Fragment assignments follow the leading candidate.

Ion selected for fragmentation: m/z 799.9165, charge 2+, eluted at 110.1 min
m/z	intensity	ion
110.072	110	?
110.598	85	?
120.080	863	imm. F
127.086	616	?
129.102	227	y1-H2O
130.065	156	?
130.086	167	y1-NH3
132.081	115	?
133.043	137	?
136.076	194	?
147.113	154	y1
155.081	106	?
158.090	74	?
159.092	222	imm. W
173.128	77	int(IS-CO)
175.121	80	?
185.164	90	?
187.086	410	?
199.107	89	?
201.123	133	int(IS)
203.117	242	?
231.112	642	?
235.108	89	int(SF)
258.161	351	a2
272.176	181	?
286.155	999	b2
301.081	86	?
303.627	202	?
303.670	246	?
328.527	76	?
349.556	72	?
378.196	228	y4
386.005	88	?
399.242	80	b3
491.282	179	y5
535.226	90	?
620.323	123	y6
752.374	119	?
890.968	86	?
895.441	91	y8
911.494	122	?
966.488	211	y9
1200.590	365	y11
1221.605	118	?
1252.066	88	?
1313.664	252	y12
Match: VWISFAQFELSSGK
Match confidence: very likely
Elemental formula: C76H111N17O21
Calculated monoisotopic mass: 1597.8140 Da
Mass error: +2.8 ppm
Explained intensity: 50%
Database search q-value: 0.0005
Precursor neutral mass: 1597.818 Da

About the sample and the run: The study covers Caenorhabditis elegans and Homo sapiens. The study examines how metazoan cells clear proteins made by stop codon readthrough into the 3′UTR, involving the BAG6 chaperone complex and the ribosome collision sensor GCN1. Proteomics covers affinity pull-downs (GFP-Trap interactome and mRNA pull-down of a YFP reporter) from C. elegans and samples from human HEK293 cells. For digestion, trypsin was used. The spectra come from Q Exactive HF, and fragmentation was by HCD.